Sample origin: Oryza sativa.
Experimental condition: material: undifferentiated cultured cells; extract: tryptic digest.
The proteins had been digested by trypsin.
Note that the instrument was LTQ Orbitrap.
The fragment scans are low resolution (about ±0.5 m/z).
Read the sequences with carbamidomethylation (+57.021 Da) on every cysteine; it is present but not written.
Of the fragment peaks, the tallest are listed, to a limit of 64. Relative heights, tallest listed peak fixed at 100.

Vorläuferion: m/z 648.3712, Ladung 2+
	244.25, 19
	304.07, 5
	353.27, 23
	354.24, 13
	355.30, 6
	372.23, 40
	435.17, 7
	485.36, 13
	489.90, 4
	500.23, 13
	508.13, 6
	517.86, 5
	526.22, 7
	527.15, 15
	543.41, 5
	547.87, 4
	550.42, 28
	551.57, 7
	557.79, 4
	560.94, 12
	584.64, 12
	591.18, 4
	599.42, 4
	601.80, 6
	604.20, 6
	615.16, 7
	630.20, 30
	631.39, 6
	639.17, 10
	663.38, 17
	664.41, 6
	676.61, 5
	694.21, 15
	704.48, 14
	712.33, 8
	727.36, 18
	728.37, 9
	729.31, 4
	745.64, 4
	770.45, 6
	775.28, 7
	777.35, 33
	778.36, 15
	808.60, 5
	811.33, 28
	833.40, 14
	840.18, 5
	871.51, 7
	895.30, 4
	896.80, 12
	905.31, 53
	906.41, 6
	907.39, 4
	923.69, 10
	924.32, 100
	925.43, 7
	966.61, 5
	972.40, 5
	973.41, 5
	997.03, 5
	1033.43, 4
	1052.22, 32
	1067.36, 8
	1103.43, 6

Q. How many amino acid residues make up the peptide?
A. Peptide length = 11 residues.

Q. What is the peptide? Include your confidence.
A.
  [-17.0265]-QVLTTWVLQPK (0.99)

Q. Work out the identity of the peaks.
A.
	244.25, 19 y2
	304.07, 5 none
	353.27, 23 none
	354.24, 13 none
	355.30, 6 none
	372.23, 40 y3
	435.17, 7 none
	485.36, 13 y4
	489.90, 4 none
	500.23, 13 none
	508.13, 6 none
	517.86, 5 none
	526.22, 7 b5
	527.15, 15 none
	543.41, 5 y9 2+
	547.87, 4 none
	550.42, 28 none
	551.57, 7 none
	557.79, 4 none
	560.94, 12 none
	584.64, 12 none
	591.18, 4 none
	599.42, 4 none
	601.80, 6 none
	604.20, 6 none
	615.16, 7 none
	630.20, 30 none
	631.39, 6 none
	639.17, 10 p-H2O 2+
	663.38, 17 none
	664.41, 6 none
	676.61, 5 none
	694.21, 15 none
	704.48, 14 none
	712.33, 8 b6
	727.36, 18 none
	728.37, 9 none
	729.31, 4 none
	745.64, 4 none
	770.45, 6 y6
	775.28, 7 none
	777.35, 33 none
	778.36, 15 none
	808.60, 5 none
	811.33, 28 b7
	833.40, 14 none
	840.18, 5 none
	871.51, 7 y7
	895.30, 4 none
	896.80, 12 none
	905.31, 53 none
	906.41, 6 none
	907.39, 4 none
	923.69, 10 none
	924.32, 100 b8
	925.43, 7 b8 isotope
	966.61, 5 none
	972.40, 5 none
	973.41, 5 none
	997.03, 5 none
	1033.43, 4 none
	1052.22, 32 none
	1067.36, 8 none
	1103.43, 6 none